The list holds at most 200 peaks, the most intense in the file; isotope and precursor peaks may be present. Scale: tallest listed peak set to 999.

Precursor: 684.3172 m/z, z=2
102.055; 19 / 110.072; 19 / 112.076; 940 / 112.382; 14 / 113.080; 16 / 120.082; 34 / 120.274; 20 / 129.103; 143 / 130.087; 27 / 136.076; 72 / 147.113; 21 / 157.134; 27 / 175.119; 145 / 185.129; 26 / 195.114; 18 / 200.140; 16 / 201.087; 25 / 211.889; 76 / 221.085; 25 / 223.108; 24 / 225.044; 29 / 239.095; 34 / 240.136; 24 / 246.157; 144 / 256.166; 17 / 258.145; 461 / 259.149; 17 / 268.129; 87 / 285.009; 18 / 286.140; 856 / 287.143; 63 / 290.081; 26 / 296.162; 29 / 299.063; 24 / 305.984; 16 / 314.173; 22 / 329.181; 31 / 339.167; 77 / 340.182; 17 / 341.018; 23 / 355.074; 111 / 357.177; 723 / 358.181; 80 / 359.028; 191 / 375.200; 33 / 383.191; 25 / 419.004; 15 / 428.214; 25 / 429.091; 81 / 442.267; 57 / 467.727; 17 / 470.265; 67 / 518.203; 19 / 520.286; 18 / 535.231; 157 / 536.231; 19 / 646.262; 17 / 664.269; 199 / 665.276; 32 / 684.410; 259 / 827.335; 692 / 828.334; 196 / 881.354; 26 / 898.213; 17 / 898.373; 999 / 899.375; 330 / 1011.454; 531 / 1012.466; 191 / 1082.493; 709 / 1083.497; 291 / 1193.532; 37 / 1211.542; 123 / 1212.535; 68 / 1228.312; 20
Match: [Formyl]-KEALAYEC[Carbamidomethyl]EAR (prob. 80%) / K[Formyl]EALAYEC[Carbamidomethyl]EAR (prob. 10%)
From protein: Uncharacterized protein (CD630_15810, Q186D6)
Assigned peaks, taking the likeliest candidate: 102.055 [imm. E], 129.103 [a1], 136.076 [imm. Y], 157.134 [AL-CO internal], 175.119 [y1], 185.129 [AL internal], 201.087 [EA internal], 246.157 [y2], 256.166 [ALA internal], 258.145 [a2], 259.149 [a2 isotope], 268.129 [b2-H2O], 286.140 [b2], 287.143 [b2 isotope], 290.081 [EC[Carbamidomethyl] internal], 296.162 [EAL-H2O internal], 314.173 [EAL internal], 329.181 [a3], 339.167 [b3-H2O], 357.177 [b3], 358.181 [b3 isotope], 375.200 [y3], 442.267 [a4], 470.265 [b4], 518.203 [y4-NH3], 535.231 [y4], 536.231 [y4 isotope], 646.262 [y5-H2O], 664.269 [y5], 665.276 [y5 isotope], 827.335 [y6], 828.334 [y6 isotope], 881.354 [y7-NH3], 898.373 [y7], 899.375 [y7 isotope], 1011.454 [y8], 1012.466 [y8 isotope], 1082.493 [y9], 1083.497 [y9 isotope], 1193.532 [b10], 1211.542 [y10], 1212.535 [y10 isotope]

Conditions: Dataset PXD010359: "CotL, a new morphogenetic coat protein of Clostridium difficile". organism=Clostridioides difficile 630. Sample details: strain: 630; material: spores; extract: total spore proteins, urea 8 M. The digest was prepared with trypsin. For these measurements the instrument was Q Exactive HF and fragmentation was done by HCD.